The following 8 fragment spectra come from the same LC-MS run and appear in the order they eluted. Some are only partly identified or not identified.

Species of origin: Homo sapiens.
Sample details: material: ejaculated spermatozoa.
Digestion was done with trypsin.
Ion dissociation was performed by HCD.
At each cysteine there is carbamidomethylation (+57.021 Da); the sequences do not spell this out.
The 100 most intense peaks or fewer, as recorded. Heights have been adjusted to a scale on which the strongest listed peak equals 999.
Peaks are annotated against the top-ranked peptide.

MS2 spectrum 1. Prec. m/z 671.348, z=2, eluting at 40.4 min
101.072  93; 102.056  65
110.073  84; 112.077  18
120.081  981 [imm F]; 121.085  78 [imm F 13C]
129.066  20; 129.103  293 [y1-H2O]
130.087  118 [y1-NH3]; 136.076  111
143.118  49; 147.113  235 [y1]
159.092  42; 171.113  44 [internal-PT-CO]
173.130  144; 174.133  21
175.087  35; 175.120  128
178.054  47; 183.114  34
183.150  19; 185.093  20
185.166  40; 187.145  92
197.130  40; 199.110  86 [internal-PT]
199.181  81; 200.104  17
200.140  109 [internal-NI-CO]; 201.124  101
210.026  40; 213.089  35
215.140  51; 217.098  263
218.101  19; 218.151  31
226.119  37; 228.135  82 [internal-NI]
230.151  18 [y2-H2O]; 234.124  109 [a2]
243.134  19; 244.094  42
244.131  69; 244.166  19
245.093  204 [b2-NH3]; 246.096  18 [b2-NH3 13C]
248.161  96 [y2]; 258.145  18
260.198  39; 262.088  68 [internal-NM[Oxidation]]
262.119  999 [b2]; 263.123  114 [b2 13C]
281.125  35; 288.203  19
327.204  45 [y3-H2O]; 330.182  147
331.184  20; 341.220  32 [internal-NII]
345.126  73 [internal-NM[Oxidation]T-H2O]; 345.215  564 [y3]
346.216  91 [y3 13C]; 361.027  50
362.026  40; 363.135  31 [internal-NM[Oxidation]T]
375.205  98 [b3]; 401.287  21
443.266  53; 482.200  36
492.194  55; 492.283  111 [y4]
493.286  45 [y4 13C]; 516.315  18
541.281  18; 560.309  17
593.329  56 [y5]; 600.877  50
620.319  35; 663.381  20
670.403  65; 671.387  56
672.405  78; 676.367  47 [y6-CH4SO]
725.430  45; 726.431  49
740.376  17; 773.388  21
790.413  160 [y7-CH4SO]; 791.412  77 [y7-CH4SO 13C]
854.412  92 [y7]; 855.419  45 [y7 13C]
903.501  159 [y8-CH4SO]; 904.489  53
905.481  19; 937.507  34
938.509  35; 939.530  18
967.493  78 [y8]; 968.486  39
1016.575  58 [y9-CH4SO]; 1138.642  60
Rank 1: FNIINM[Oxidation]TFPTK [99%]
Modifications: oxidation on M6
Intensity explained: 63%
Taxon: Homo sapiens
Order not shown by the fragments: F1-N2, N5-M6

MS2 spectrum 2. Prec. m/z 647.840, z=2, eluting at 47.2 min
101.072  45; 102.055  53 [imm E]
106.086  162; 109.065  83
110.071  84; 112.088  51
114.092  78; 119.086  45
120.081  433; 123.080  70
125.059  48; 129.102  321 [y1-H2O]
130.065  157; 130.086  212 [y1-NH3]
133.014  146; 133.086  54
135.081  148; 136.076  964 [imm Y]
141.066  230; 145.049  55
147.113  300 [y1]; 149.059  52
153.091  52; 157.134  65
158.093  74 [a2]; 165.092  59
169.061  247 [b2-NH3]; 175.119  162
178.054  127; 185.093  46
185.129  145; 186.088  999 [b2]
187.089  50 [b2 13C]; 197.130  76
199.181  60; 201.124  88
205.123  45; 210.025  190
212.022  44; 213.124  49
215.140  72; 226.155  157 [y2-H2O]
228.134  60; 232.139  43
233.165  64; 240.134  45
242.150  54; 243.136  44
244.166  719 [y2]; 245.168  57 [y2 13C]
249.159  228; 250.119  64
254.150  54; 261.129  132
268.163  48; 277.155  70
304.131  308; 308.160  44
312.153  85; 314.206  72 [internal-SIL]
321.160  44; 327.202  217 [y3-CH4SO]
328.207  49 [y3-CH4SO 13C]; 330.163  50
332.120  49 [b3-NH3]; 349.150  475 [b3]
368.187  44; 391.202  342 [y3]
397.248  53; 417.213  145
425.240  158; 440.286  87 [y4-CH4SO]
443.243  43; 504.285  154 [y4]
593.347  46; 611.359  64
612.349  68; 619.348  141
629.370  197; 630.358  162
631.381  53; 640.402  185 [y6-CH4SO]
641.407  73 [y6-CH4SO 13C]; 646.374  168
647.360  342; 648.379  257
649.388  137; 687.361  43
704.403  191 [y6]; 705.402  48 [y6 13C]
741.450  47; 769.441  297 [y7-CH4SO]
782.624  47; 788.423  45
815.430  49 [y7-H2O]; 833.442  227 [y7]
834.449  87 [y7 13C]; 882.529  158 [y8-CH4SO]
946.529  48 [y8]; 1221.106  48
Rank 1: ANYLESILM[Oxidation]PK [99%]
Modifications: oxidation on M9
Intensity explained: 50%
Taxon: Homo sapiens
Order not shown by the fragments: A1-N2, S6-I7

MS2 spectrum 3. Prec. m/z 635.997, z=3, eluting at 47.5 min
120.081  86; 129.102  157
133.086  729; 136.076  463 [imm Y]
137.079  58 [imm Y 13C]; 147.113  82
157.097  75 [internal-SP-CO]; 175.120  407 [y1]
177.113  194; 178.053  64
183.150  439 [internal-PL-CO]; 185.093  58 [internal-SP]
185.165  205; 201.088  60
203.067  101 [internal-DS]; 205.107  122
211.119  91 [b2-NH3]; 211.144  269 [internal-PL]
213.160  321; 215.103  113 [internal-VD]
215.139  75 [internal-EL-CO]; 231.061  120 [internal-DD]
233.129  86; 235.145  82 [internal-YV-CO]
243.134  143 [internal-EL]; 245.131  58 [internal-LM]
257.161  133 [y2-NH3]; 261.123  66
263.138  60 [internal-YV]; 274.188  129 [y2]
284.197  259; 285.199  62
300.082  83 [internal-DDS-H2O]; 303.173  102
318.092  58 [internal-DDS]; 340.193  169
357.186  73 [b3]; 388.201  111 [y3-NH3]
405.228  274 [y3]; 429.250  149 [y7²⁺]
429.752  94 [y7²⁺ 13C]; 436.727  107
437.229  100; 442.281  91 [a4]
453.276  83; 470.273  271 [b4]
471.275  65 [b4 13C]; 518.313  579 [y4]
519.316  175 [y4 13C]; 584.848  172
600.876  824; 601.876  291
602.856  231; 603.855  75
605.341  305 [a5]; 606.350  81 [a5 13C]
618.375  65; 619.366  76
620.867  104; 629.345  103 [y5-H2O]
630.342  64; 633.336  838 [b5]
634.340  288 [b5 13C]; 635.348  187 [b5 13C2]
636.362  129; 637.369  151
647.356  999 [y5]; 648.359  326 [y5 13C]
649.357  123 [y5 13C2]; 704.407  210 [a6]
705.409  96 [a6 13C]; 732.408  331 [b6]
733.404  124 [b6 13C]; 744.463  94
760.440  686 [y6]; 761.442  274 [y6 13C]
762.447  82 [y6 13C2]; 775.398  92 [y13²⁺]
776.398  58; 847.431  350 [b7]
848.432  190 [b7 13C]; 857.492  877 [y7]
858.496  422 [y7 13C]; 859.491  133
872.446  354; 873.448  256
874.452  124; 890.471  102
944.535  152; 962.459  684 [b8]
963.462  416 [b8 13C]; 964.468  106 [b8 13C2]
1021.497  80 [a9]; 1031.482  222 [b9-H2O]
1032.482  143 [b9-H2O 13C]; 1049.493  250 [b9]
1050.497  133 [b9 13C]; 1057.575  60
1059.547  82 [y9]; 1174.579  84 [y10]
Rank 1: ARELYVDDSPLELMVR [99%]
Modifications: none
Intensity explained: 68%
Taxon: Homo sapiens
Order not shown by the fragments: A1-E3

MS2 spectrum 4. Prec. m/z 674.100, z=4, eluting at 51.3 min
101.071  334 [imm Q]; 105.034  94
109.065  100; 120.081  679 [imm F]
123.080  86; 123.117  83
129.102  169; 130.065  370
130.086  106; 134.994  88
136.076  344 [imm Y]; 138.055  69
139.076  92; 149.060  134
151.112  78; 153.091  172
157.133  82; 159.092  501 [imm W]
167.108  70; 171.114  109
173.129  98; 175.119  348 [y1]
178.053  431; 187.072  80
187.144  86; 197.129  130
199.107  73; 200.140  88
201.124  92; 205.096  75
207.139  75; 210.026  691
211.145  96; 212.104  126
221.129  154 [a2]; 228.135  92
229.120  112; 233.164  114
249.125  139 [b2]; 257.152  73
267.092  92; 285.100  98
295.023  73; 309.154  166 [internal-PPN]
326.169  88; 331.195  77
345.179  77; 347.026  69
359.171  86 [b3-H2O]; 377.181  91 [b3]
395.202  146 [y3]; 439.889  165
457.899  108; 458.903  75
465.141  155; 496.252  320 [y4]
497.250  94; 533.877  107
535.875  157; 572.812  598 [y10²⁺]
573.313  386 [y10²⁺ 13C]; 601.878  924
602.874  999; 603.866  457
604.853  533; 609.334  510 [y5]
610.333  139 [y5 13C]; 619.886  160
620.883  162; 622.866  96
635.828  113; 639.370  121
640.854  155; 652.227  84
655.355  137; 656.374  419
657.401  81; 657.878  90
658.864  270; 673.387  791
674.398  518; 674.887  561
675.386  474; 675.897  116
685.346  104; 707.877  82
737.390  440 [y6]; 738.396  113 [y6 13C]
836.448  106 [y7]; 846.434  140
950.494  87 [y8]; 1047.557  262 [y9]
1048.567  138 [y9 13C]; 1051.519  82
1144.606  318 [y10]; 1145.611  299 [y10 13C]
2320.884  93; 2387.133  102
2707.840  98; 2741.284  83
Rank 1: FTQVTPTSLSAQWTPPNVQLTGYR isolated at M+1 [90%]
Modifications: none
Intensity explained: 33%
Taxon: Homo sapiens
Order not shown by the fragments: F1-T2, V4-T14, G22-Y23

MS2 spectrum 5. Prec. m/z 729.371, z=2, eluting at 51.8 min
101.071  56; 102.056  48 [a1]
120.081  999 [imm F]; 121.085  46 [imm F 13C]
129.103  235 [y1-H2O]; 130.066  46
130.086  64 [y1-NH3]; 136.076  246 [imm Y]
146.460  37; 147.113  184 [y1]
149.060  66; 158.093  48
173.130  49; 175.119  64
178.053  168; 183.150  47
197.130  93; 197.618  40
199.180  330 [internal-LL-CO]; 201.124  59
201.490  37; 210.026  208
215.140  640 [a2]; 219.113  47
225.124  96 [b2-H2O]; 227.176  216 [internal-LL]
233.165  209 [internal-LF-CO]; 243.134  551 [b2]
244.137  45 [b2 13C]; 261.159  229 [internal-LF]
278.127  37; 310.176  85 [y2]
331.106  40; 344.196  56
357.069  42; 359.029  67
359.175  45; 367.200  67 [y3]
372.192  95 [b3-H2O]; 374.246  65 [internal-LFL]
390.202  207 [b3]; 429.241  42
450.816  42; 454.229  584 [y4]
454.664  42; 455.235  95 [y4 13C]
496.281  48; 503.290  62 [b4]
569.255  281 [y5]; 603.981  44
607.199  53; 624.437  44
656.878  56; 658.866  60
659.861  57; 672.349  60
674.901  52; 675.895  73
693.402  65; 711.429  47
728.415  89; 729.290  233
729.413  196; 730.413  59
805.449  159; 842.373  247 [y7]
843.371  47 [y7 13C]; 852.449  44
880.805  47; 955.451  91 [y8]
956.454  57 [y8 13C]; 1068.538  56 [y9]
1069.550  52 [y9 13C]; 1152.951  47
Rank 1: ELFLLICN[Deamidated]SGYK [99%]
Modifications: deamidation on N8
Intensity explained: 67%
Taxon: Homo sapiens
Order not shown by the fragments: E1-L2, I6-C7

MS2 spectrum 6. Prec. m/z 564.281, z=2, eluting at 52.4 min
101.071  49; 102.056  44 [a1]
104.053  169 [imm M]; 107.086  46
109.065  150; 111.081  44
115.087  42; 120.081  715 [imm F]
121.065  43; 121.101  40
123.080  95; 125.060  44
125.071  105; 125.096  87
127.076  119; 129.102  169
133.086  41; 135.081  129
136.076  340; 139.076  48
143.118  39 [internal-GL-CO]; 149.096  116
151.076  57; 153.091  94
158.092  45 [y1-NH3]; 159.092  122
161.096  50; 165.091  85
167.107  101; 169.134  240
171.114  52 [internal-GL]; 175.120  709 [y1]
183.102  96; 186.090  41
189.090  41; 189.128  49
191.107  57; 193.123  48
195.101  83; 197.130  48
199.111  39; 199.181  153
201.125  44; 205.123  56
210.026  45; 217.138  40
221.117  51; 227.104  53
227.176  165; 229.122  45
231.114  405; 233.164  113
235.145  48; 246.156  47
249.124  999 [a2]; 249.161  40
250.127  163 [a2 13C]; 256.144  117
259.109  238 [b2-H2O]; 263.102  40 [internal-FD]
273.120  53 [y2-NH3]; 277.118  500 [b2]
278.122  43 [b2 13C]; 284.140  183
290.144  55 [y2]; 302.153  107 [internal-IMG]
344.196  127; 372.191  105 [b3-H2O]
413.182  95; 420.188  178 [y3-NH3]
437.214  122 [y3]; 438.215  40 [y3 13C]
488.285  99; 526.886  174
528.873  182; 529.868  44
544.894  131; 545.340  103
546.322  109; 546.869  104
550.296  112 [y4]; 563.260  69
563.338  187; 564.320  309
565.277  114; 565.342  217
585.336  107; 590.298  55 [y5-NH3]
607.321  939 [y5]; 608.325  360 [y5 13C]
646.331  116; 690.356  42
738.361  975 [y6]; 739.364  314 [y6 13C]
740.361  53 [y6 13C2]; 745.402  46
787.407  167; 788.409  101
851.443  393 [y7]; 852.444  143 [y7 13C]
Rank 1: EFIMGLFDR [99%]
Modifications: none
Intensity explained: 52%
Taxon: Homo sapiens
Order not shown by the fragments: E1-F2

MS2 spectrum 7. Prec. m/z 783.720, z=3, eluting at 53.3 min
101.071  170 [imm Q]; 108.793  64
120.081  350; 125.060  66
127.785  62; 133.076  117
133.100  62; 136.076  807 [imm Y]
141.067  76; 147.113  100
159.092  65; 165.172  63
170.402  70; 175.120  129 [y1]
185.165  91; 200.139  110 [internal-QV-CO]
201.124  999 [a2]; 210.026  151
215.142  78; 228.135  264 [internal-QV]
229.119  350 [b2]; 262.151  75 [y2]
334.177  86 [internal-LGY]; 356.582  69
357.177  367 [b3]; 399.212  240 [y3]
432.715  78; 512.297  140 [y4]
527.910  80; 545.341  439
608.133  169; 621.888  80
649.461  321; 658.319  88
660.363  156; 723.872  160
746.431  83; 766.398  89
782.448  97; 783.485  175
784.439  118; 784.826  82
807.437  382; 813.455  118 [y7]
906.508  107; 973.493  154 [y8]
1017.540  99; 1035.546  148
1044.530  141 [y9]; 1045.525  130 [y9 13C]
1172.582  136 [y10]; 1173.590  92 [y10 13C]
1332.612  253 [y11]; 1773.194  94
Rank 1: DIQVNLGYLCQACTSLLHSR isolated at M+1 [80%]; DIQVN[Deamidated]LGYLCQACTSLLHSR [10%]
A deamidated peptide is hard to tell from a heavier isotope of the unmodified one.
Taxon: Homo sapiens

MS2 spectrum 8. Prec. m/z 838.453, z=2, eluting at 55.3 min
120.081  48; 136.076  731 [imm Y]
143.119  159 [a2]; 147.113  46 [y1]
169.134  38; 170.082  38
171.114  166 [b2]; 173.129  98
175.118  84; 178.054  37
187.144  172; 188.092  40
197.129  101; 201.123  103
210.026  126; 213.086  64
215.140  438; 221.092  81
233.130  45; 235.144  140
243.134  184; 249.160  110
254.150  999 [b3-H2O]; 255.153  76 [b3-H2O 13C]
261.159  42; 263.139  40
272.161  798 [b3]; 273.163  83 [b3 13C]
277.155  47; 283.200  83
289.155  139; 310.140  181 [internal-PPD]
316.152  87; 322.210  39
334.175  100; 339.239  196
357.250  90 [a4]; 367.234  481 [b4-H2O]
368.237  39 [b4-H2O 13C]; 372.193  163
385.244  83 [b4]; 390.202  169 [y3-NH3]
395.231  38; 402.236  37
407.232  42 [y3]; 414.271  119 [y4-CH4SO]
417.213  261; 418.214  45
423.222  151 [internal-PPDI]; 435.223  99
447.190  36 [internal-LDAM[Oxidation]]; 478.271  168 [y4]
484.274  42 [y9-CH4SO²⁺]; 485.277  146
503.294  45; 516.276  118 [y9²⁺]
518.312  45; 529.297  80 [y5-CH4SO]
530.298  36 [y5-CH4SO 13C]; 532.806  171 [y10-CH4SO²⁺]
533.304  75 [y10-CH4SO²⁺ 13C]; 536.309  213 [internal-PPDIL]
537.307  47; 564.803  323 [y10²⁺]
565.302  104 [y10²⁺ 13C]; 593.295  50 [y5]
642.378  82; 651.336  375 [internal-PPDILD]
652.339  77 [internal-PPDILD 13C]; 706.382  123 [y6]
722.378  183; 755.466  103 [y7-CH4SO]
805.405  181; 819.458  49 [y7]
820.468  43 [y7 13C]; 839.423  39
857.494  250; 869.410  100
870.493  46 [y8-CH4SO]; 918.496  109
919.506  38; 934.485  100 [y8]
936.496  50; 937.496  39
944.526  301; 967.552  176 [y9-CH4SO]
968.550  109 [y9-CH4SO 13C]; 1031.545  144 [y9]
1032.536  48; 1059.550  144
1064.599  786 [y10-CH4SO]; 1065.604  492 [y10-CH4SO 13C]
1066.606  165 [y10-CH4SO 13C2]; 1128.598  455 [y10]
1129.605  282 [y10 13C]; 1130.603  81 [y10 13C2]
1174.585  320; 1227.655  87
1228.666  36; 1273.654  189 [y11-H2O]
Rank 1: GLTLYPPDILDAM[Oxidation]LK [99%]
Modifications: oxidation on M13
Intensity explained: 63%
Taxon: Homo sapiens
Order not shown by the fragments: G1-L2, M13-L14